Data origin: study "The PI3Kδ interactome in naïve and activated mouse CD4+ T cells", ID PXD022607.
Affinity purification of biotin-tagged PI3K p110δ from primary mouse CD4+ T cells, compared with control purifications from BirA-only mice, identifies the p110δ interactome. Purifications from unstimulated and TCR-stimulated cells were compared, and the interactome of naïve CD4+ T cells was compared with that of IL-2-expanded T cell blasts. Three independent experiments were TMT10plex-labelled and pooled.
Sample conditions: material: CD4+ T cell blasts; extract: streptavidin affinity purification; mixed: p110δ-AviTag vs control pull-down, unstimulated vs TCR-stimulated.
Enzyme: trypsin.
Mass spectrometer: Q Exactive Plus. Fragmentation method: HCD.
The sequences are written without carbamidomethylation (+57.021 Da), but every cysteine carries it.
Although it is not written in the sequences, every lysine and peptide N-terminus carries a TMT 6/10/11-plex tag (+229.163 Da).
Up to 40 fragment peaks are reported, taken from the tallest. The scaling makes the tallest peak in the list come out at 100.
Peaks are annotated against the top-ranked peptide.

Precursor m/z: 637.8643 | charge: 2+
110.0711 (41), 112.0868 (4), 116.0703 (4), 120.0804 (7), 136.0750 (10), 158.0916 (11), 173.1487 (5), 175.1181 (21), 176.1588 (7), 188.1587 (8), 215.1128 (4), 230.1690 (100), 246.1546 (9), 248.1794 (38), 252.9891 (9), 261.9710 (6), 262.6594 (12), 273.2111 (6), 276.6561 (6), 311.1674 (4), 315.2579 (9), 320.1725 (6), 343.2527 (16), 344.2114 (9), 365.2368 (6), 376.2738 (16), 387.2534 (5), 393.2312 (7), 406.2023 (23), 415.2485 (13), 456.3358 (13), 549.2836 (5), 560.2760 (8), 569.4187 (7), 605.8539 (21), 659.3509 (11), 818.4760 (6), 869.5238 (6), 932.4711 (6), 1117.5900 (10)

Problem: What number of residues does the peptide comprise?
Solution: 10 residues long.

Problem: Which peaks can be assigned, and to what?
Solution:
112.0868: imm. R-NH3
158.0916: y1-NH3+
175.1181: y1+
215.1128: y2-NH3+
230.1690: tag ion
315.2579: a1+
343.2527: b1+
406.2023: y4+
456.3358: b2+
569.4187: b3+
869.5238: b6+
932.4711: y9+

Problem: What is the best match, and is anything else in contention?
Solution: {"LLIQGDSSGR": "99%"}

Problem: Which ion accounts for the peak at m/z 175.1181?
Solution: m/z 175.1181 corresponds to y1+, i.e. the last residue (R), charge 1+.

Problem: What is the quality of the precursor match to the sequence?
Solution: The calculated m/z is 637.8669, so the error is -4.1 ppm.

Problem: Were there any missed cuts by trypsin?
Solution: None.